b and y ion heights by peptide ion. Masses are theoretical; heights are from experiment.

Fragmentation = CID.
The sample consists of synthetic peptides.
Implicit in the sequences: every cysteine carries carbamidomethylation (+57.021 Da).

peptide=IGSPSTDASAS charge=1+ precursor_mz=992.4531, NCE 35
(355.198 m/z, 25) (b4);
(442.230 m/z, 25) (b5);
(543.277 m/z, 37) (b6);
(551.231 m/z, 49) (y6);
(658.304 m/z, 198) (b7);
(729.341 m/z, 321) (b8);
(735.316 m/z, 1000) (y8);
(816.373 m/z, 247) (b9);
(822.348 m/z, 333) (y9);
(879.369 m/z, 62) (y10);
(887.411 m/z, 704) (b10)

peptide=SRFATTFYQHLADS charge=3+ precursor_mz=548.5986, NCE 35
(221.077 m/z, 90) (y2);
(292.114 m/z, 20) (y3);
(332.674 m/z, 10) (b6^2);
(405.198 m/z, 20) (y4);
(406.208 m/z, 90) (b7^2);
(417.193 m/z, 50) (y7^2);
(487.740 m/z, 50) (b8^2);
(490.727 m/z, 40) (y8^2);
(563.294 m/z, 10) (b5);
(620.299 m/z, 50) (b10^2);
(664.341 m/z, 50) (b6);
(670.315 m/z, 30) (y6);
(676.841 m/z, 120) (b11^2);
(712.359 m/z, 1000) (b12^2);
(769.873 m/z, 630) (b13^2);
(811.410 m/z, 50) (b7);
(833.379 m/z, 50) (y7)

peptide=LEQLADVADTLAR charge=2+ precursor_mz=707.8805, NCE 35
(243.134 m/z, 60) (b2);
(246.156 m/z, 80) (y2);
(359.240 m/z, 60) (y3);
(371.193 m/z, 260) (b3);
(373.214 m/z, 10) (y7^2);
(430.727 m/z, 10) (y8^2);
(460.288 m/z, 180) (y4);
(466.246 m/z, 40) (y9^2);
(484.277 m/z, 180) (b4);
(522.788 m/z, 10) (y10^2);
(555.314 m/z, 300) (b5);
(575.315 m/z, 510) (y5);
(586.817 m/z, 440) (y11^2);
(646.352 m/z, 840) (y6);
(651.338 m/z, 90) (y12^2);
(670.341 m/z, 230) (b6);
(745.420 m/z, 340) (y7);
(769.409 m/z, 430) (b7);
(840.446 m/z, 300) (b8);
(860.447 m/z, 1000) (y8);
(931.484 m/z, 830) (y9);
(955.473 m/z, 100) (b9);
(1044.568 m/z, 330) (y10);
(1056.521 m/z, 60) (b10);
(1169.605 m/z, 80) (b11);
(1172.627 m/z, 110) (y11);
(1240.642 m/z, 60) (b12)

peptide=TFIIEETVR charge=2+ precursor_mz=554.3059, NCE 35
(175.119 m/z, 20) (y1);
(249.123 m/z, 560) (b2);
(274.187 m/z, 80) (y2);
(317.164 m/z, 50) (y5^2);
(362.207 m/z, 420) (b3);
(375.235 m/z, 100) (y3);
(430.248 m/z, 190) (y7^2);
(475.292 m/z, 230) (b4);
(503.782 m/z, 20) (y8^2);
(504.278 m/z, 220) (y4);
(604.334 m/z, 100) (b5);
(633.320 m/z, 590) (y5);
(733.377 m/z, 50) (b6);
(746.404 m/z, 930) (y6);
(834.424 m/z, 60) (b7);
(859.488 m/z, 1000) (y7);
(933.493 m/z, 30) (b8)

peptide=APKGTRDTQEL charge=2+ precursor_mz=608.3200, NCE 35
(261.145 m/z, 20) (y2);
(297.192 m/z, 40) (b3);
(354.214 m/z, 10) (b4);
(455.261 m/z, 20) (b5);
(478.251 m/z, 150) (b9^2);
(490.251 m/z, 70) (y4);
(524.275 m/z, 1000) (y9^2);
(542.773 m/z, 720) (b10^2);
(572.801 m/z, 290) (y10^2);
(726.389 m/z, 110) (b7);
(761.379 m/z, 20) (y6);
(827.437 m/z, 30) (b8);
(862.427 m/z, 40) (y7);
(919.448 m/z, 320) (y8);
(955.496 m/z, 60) (b9);
(1047.543 m/z, 80) (y9)